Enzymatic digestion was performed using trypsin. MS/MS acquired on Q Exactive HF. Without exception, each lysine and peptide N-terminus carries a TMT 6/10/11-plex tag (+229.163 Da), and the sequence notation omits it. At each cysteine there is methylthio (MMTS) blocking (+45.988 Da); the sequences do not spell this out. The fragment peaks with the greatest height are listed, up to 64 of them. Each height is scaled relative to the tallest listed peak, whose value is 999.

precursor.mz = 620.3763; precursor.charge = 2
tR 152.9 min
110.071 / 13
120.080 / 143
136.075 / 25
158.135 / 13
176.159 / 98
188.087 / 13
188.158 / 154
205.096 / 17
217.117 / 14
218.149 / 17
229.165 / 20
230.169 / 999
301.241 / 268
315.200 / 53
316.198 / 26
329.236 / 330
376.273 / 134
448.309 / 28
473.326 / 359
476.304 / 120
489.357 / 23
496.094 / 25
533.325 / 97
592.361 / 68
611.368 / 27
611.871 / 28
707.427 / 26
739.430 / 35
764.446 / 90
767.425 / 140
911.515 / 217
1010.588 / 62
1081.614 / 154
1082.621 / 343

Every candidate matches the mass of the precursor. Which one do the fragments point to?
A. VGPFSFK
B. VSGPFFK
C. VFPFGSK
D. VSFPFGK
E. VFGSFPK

VFGSFPK, candidate E.

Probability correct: 0.99
Fragment matches: 230.169 whole tag; 473.326 y2; 329.236 b1; 301.241 a1; 911.515 y6; 120.080 immonium F; 767.425 b5; 376.273 y1; 476.304 b2; 533.325 b3; 764.446 y5; 739.430 a5; 448.309 a2; 611.871 parent-H2O++ 13C; 611.368 parent-H2O++; 707.427 y4; 205.096 int. FG